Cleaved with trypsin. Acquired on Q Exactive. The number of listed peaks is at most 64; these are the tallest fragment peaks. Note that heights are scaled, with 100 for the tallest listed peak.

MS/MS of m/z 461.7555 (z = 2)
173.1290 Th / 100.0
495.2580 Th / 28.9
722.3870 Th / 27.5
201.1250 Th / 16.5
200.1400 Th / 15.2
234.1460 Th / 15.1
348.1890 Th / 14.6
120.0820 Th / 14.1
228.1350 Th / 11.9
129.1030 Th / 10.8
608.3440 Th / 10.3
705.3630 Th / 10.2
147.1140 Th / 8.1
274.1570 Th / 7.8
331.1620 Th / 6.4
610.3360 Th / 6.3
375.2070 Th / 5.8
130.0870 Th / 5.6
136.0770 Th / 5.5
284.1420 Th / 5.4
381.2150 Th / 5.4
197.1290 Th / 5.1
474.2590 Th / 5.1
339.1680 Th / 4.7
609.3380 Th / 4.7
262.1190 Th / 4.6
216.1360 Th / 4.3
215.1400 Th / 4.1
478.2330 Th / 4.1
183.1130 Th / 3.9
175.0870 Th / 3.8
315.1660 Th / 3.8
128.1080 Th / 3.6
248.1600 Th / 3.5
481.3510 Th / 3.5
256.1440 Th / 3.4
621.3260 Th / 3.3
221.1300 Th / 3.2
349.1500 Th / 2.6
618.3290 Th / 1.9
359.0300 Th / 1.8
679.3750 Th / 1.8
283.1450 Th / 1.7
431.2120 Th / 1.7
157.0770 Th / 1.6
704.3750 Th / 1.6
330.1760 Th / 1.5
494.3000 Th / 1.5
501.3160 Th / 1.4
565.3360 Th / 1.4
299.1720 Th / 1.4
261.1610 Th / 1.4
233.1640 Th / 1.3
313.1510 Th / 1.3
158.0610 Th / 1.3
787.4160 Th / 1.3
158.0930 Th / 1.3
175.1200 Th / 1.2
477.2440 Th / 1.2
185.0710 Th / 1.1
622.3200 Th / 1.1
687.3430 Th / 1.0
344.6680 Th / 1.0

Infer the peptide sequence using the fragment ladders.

Since the precursor at m/z 461.7555 has charge 2+, its neutral mass is 921.496 Da.

y ladder, read from the C-terminal end, beginning with water plus a proton (19.018):
y1 147.1140: +128.0962 = K
y2 234.1460: +87.0320 = S
y3 348.1890: +114.0430 = N
y4 495.2580: +147.0690 = F
y5 608.3440: +113.0860 = L/I
y6 722.3870: +114.0430 = N
The gap from the last y ion to the whole peptide (MH+) is 200.12, which corresponds to a gap that could be L/I + S, or T + V

We read the b series from the N-terminus, starting from a proton (1.007):
b2 201.1250: +200.1177 = a gap that could be L/I + S, or T + V
b3 315.1660: +114.0410 = N

These steps get as far as <200.1177>NLFNSK, leaving the gaps open. Each L may be isoleucine.

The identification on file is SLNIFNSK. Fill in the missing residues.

200.1177: SL, 200.116 by calculation
Its calculated mass is 921.492 Da, and the precursor gives 921.496.

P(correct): 99%
Labelled peaks:
120.0820: imm. F
129.1030: y_1-18
130.0870: y_1-17
147.1140: y_1
173.1290: a_2
183.1130: b_2-18
200.1400: internal LN-28
201.1250: b_2
216.1360: y_2-18
228.1350: internal LN
233.1640: internal IF-28
234.1460: y_2
261.1610: internal IF
262.1190: internal FN
315.1660: b_3
330.1760: y_3-18
331.1620: y_3-17
348.1890: y_3
349.1500: internal FNS
375.2070: internal NIF
477.2440: y_4-18
478.2330: y_4-17
495.2580: y_4
608.3440: y_5
704.3750: y_6-18
705.3630: y_6-17
722.3870: y_6